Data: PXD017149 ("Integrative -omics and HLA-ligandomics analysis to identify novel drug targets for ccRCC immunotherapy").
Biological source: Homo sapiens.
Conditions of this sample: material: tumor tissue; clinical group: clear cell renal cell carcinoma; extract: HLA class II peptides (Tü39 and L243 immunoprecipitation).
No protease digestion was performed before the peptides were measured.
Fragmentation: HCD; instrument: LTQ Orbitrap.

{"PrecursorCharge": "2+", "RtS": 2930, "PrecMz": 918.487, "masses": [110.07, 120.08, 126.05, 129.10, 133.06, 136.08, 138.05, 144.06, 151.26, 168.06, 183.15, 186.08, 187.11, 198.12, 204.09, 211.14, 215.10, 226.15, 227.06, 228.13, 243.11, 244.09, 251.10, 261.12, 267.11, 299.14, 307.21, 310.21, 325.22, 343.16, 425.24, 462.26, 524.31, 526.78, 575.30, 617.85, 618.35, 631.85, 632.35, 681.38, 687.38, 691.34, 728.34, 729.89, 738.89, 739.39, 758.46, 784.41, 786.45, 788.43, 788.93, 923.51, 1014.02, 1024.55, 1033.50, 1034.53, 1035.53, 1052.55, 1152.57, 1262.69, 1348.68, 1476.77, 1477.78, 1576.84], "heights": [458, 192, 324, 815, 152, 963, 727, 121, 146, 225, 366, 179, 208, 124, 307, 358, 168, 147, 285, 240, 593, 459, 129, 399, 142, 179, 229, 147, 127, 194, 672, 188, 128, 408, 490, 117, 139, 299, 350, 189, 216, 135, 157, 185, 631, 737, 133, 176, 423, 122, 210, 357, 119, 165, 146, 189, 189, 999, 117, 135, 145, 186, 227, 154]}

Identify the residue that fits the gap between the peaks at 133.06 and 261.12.
Gap: 128.06 | Match: glutamine (Q) | Residue mass: 128.06

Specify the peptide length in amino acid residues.
The peptide has 16 residues.

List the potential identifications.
{"KPVNTFVHEPLVDVQN": "99%"}

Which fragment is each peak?
y1 133.06, y2 261.12, y7 784.41, b2 226.15, b3 325.22, b6 687.38, b7 786.45, b8 923.51, b8^2 462.26, b9 1052.55, b9^2 526.78, b10^2 575.30, b11 1262.69, b11^2 631.85, b12^2 681.38, b13 1476.77, b13^2 738.89, b14^2 788.43, y2-H2O 243.11, y2-NH3 244.09, y3-NH3 343.16, y9-NH3 1033.50, b3-H2O 307.21, b9-H2O 1034.53, b9-NH3 1035.53, b13-H2O^2 729.89, a7 758.46, a9 1024.55, PL-CO internal 183.15, VD-CO internal 187.11, PL internal 211.14, VD internal 215.10, VQ internal 228.13, HE internal 267.11, PLV internal 310.21, PLVD internal 425.24, PLVDV internal 524.31, H immonium 110.07, F immonium 120.08, b11^2 isotope 632.35, b13^2 isotope 739.39, b14^2 isotope 788.93, b13 isotope 1477.78